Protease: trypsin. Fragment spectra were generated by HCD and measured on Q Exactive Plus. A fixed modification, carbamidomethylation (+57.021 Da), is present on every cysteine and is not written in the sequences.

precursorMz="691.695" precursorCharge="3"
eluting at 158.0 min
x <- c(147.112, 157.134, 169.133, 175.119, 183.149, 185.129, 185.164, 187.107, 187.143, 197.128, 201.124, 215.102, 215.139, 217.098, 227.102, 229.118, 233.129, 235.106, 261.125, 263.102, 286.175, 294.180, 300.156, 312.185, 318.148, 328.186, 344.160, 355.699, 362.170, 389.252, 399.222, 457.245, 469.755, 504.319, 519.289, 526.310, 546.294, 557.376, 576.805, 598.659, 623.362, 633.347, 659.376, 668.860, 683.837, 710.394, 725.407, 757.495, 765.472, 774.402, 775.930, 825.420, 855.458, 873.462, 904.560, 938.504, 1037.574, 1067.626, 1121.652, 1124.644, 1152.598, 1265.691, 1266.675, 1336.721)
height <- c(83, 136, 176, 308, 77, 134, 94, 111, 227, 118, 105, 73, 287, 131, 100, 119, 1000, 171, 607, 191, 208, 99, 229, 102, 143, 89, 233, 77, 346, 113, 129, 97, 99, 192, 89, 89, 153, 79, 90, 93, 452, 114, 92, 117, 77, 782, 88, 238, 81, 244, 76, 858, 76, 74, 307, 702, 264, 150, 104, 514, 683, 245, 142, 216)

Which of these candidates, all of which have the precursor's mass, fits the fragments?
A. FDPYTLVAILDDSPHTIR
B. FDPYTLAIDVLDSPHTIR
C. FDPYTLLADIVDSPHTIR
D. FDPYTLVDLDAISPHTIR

B, peptide FDPYTLAIDVLDSPHTIR.

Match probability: 99%
Identified fragments: 157.134 int. LA-CO, 175.119 y(1), 185.129 int. LA, 187.107 int. DV-CO, 187.143 int. TL-CO, 197.128 int. TL-H2O, 201.124 int. ID-CO, 215.102 int. DV, 215.139 int. TL, 229.118 int. ID, 233.129 int. PY-CO, 235.106 a(2), 261.125 int. PY, 263.102 b(2), 286.175 int. TLA, 300.156 int. AID, 312.185 y(5)++, 328.186 int. IDV, 344.160 int. PYT-H2O, 355.699 y(6)++, 362.170 int. PYT, 389.252 y(3), 399.222 int. AIDV, 469.755 y(8)++, 519.289 y(9)++, 526.310 y(4), 546.294 int. PYTLA, 576.805 y(10)++, 623.362 y(5), 633.347 y(11)++, 659.376 int. PYTLAI, 668.860 y(12)++, 710.394 y(6), 725.407 y(13)++, 775.930 y(14)++, 825.420 y(7), 938.504 y(8), 1037.574 y(9), 1152.598 y(10), 1265.691 y(11), 1336.721 y(12)